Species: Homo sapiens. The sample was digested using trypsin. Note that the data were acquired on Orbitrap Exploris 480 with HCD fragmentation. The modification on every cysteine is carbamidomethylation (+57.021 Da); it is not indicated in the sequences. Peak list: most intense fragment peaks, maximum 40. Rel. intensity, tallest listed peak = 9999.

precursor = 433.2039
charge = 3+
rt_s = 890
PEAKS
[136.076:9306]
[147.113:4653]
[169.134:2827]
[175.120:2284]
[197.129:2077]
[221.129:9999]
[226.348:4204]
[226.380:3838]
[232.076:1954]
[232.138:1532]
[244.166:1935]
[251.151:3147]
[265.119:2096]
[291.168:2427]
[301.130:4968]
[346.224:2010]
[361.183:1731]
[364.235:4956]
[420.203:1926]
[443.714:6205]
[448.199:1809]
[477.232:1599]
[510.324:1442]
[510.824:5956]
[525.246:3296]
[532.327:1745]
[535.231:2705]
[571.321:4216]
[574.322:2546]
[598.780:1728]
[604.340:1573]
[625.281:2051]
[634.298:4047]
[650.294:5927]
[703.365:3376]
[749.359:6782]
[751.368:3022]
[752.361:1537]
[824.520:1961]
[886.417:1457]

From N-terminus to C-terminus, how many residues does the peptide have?
Its length is 10 residues.

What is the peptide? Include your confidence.
TFYHVSCQQK (confidence 99%)

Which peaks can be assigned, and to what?
136.076  Y immonium
147.113  y1
221.129  a2
443.714  y7++
448.199  int. FYH
525.246  y8++
598.780  y9++
650.294  y5
749.359  y6
886.417  y7

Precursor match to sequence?
The error is -1.7 ppm, given a calculated m/z of 433.2046.

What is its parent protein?
Dedicator of cytokinesis protein 7 (DOCK7, Q96N67), residues 649 to 658.

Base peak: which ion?
The peak at m/z 221.129 belongs to a2, i.e. the first 2 residues (TF), charge 1+, minus CO.

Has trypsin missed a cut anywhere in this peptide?
No missed cleavages.